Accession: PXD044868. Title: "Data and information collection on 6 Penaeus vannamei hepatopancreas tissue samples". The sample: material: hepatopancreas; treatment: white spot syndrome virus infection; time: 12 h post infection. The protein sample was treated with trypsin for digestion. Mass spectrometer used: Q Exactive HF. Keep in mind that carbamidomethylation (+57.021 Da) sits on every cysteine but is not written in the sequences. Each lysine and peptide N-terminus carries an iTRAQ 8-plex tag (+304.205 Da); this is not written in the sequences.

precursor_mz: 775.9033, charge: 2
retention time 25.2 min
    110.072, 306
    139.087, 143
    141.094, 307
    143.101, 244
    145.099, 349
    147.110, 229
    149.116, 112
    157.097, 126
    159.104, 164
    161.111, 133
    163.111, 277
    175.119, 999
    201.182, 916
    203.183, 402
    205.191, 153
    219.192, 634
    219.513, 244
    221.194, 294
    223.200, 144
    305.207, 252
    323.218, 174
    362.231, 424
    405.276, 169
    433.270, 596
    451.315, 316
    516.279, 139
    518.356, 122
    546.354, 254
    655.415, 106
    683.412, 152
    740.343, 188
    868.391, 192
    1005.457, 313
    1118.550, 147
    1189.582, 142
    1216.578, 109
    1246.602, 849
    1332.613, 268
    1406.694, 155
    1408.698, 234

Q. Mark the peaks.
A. y1 +R 175.12 | y6 740.34 | y7 +Q 868.39 | y8 +H 1005.46 | y9 +I 1118.55 | y10 +A 1189.58 | b1 +G 362.23 | b2 +A 433.27 | b3 +I 546.35 | b4 +H 683.41 | b7(2+) +QGY 516.28 | a2 405.28 | a3 518.36 | a4 655.42 | immonium H 110.07

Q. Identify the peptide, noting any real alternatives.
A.
1. GAIHQGYMVDR, 0.99

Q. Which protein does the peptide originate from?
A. Prophenoloxidase-1 (C7M84_021009, A0A3R7LRU7), residues 355 to 365 (other genes whose proteins hold it: 4).

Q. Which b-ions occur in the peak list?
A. b1, b2, b3, b4 and b7.

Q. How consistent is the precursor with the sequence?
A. Computed m/z 775.9062, giving -3.7 ppm error.

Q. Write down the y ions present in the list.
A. y1, y6, y7, y8, y9 and y10.